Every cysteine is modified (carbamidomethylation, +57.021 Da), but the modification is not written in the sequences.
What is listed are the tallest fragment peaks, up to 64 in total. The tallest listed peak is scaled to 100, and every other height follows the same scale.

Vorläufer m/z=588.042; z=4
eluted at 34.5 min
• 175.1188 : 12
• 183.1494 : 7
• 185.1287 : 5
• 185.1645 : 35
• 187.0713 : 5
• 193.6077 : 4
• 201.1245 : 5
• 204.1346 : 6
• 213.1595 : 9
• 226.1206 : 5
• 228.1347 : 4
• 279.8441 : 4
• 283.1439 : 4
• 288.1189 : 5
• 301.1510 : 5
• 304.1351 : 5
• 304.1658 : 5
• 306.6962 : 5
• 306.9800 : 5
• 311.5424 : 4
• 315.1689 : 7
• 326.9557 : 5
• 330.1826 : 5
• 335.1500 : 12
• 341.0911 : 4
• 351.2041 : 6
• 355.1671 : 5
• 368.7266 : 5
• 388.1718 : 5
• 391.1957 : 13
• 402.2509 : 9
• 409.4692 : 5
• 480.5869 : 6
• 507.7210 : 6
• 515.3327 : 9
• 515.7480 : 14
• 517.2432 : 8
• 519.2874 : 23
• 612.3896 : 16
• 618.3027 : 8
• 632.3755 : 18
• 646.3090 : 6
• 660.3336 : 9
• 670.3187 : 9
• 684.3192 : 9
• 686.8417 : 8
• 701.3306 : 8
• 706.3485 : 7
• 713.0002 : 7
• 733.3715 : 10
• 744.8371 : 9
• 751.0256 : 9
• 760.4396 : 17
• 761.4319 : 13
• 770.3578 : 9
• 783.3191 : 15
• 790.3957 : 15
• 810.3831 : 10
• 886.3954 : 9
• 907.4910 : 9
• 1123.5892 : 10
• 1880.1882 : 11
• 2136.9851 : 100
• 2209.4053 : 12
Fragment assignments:
m/z 175.12: y1
m/z 304.17: y2
m/z 391.20: y3
m/z 519.29: y4
m/z 632.38: y5
m/z 760.44: y6
m/z 907.49: y7
m/z 1123.59: y9
m/z 684.32: y11++
m/z 670.32: y16+++
m/z 517.24: y17++++
m/z 2136.99: y18
m/z 713.00: y18+++
m/z 213.16: b2
m/z 618.30: y10-NH3++
m/z 185.16: a2
m/z 185.13: LA internal
m/z 301.15: GDK internal
Possible sequences:
  VLAGDKFNHDEDTFQLKSER (confident, 99%)
Mods: none
Elemental formula: C102H157N29O35
Cleavages seen: 12 of 19
Source protein: Small ribosomal subunit protein mS35 (CAALFM_C103280WA, Q5AI30)

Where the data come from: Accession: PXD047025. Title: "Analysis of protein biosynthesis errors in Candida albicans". Source species: Candida albicans. Conditions of this sample: strain: T0; genotype: wild type; material: cells; medium: YPD; time: exponential phase (OD 1.0-1.5). Protease used: trypsin. Source instrument: Q Exactive.